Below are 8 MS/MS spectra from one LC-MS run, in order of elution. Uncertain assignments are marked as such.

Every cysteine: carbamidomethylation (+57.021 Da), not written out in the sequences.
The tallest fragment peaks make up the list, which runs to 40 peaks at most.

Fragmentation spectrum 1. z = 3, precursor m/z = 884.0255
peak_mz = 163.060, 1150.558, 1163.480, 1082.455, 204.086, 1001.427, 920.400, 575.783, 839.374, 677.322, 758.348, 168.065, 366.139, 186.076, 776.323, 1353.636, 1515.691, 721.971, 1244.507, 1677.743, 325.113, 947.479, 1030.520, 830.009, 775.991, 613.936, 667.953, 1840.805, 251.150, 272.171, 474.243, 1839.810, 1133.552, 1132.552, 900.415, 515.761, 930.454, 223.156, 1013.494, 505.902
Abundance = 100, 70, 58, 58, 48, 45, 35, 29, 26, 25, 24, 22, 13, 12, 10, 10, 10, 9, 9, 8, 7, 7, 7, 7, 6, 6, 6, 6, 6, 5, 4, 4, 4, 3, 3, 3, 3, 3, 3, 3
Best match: HLN(+1702.58)SSHPR - high, 90%
Fragment annotation: 272.171 (y2); 251.150 (b2); 223.156 (a2); 168.065 (HexNAc-2H2O oxonium); 186.076 (HexNAc-H2O oxonium); 204.086 (HexNAc oxonium); 366.139 (HexHexNAc oxonium); 474.243 (Y0(2+)); 505.902 (Y3(3+)); 575.783 (Y1(2+)); 613.936 (Y5(3+)); 677.322 (Y2(2+)); 758.348 (Y3(2+)); 839.374 (Y4(2+)); 920.400 (Y5(2+)); 947.479 (Y0); 1150.558 (Y1); 1353.636 (Y2); 1515.691 (Y3); 1677.743 (Y4); 1839.810 (Y5); 1840.805 (Y5 13C)

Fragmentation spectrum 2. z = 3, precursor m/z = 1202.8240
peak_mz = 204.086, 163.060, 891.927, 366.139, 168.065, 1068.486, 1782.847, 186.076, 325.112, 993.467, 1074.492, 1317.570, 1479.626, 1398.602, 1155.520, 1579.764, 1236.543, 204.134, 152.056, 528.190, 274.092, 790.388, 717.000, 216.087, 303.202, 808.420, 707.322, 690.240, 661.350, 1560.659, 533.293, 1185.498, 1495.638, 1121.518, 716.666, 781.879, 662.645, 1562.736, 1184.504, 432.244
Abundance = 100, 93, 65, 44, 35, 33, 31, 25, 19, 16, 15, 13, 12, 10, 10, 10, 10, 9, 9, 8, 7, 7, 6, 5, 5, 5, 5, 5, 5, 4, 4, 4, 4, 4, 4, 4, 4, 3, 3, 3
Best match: LTNNSNQFQTEVGK, glycosylated (about 2027 Da of glycan, composition uncertain) - high, 90%
Fragment annotation: 204.134 (y2); 303.202 (y3); 432.244 (y4); 533.293 (y5); 661.350 (y6); 808.420 (y7); 168.065 (HexNAc-2H2O oxonium); 186.076 (HexNAc-H2O oxonium); 204.086 (HexNAc oxonium); 366.139 (HexHexNAc oxonium); 528.190 (Hex2HexNAc oxonium); 662.645 (Y2(3+)); 716.666 (Y3(3+)); 790.388 (Y0(2+)); 891.927 (Y1(2+)); 993.467 (Y2(2+)); 1074.492 (Y3(2+)); 1155.520 (Y4(2+)); 1236.543 (Y5(2+)); 1579.764 (Y0); 1782.847 (Y1); 717.000 (Y3(3+) 13C)

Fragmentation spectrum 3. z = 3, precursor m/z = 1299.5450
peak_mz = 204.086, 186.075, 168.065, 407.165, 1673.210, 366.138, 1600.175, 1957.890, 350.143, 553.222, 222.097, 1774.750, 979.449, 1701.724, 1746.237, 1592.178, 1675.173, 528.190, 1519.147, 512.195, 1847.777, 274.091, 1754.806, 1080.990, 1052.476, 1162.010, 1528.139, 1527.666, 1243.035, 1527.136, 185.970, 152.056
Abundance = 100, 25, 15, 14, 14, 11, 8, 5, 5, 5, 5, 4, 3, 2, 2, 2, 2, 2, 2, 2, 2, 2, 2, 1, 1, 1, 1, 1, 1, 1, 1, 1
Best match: unassigned

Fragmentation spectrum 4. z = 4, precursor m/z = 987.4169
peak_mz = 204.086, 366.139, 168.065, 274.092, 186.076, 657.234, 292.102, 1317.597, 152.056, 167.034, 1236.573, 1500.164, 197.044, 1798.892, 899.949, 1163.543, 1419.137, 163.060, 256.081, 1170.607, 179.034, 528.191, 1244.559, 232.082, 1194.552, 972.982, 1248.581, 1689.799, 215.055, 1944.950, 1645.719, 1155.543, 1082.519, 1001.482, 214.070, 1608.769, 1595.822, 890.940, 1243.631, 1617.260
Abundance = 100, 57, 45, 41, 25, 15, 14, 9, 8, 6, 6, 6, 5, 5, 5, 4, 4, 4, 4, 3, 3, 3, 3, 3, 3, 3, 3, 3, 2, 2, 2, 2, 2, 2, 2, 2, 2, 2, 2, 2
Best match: no peptide assigned

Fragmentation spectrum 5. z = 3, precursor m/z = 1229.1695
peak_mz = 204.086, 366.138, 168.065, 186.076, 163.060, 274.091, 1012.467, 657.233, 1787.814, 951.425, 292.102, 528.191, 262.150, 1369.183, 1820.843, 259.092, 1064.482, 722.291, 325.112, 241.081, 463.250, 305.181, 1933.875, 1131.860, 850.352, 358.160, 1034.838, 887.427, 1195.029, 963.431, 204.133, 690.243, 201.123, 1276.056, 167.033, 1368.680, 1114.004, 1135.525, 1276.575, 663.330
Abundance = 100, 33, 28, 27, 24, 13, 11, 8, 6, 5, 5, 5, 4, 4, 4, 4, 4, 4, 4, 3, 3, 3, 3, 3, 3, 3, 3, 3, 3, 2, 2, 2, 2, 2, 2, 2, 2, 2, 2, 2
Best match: DLEITNATLQSEEDSR, glycosylated (about 1865 Da of glycan, composition uncertain) - high, 90%
Fragment annotation: 262.150 (y2); 722.291 (y6); 850.352 (y7); 963.431 (y8); 1064.482 (y9); 1135.525 (y10); 358.160 (b3); 201.123 (a2); 168.065 (HexNAc-2H2O oxonium); 186.076 (HexNAc-H2O oxonium); 204.086 (HexNAc oxonium); 366.138 (HexHexNAc oxonium); 528.191 (Hex2HexNAc oxonium); 1012.467 (Y1(2+)); 1114.004 (Y2(2+)); 1195.029 (Y3(2+)); 1276.056 (Y4(2+)); 1820.843 (Y0); 241.081 (int(EE-H2O)); 259.092 (int(EE))

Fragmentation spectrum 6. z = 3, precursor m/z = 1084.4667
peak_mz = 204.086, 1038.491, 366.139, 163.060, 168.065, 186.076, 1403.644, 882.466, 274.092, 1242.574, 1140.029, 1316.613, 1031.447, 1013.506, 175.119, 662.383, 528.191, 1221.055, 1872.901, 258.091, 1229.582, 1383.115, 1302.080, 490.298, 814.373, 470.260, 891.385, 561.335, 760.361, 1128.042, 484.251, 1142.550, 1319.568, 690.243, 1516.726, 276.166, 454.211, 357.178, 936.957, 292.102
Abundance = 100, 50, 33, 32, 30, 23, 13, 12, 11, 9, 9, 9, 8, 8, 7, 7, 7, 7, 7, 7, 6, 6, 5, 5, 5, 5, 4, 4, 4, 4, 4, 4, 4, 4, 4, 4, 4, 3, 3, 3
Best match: LENLSSSEMGYTATLTR carrying about 1378 Da of N-glycan of unsettled composition - high, 90%
Fragment annotation: 175.119 (y1); 276.166 (y2); 490.298 (y4); 561.335 (y5); 662.383 (y6); 882.466 (y8); 1013.506 (y9); 1142.550 (y10); 1229.582 (y11); 1316.613 (y12); 1403.644 (y13); 1516.726 (y14); 357.178 (b3); 470.260 (b4); 168.065 (HexNAc-2H2O oxonium); 186.076 (HexNAc-H2O oxonium); 204.086 (HexNAc oxonium); 366.139 (HexHexNAc oxonium); 528.191 (Hex2HexNAc oxonium); 760.361 (Y2(3+)); 814.373 (Y3(3+)); 936.957 (Y0(2+)); 1038.491 (Y1(2+)); 1140.029 (Y2(2+)); 1221.055 (Y3(2+)); 1302.080 (Y4(2+)); 1383.115 (Y5(2+)); 1872.901 (Y0)

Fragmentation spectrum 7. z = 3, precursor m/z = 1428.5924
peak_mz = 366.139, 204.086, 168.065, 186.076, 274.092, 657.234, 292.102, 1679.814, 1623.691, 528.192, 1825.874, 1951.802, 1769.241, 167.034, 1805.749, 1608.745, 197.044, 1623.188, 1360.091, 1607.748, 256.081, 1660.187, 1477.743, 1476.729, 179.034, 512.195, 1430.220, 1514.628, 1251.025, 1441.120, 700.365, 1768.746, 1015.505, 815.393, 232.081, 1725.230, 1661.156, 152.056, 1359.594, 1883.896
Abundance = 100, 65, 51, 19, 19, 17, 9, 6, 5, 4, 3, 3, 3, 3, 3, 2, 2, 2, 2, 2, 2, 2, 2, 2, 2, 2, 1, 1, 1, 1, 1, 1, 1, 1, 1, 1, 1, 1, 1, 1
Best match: YANITVDYLYNK with an N-glycan of about 2807 Da, composition not settled - high, 90%
Fragment annotation: 700.365 (y5); 815.393 (y6); 1015.505 (y8); 168.065 (HexNAc-2H2O oxonium); 186.076 (HexNAc-H2O oxonium); 204.086 (HexNAc oxonium); 366.139 (HexHexNAc oxonium); 512.195 (HexHexNAcFuc oxonium); 528.192 (Hex2HexNAc oxonium); 1476.729 (Y0); 1679.814 (Y1); 1825.874 (Y1+Fuc); 1477.743 (Y0 13C)

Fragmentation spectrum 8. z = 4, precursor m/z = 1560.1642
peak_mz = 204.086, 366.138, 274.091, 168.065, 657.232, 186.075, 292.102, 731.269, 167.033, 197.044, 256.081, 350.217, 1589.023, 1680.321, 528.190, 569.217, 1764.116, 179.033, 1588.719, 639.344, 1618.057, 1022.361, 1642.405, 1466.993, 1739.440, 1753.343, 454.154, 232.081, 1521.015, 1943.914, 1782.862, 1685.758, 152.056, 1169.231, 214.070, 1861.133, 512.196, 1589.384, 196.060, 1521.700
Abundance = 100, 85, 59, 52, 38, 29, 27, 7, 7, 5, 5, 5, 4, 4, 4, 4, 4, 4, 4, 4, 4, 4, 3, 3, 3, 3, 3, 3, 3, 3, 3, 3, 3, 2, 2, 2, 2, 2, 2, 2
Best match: no confident match

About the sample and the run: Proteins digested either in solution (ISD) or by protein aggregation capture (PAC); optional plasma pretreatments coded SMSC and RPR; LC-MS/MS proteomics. enzyme=trypsin. The fragments were produced by HCD.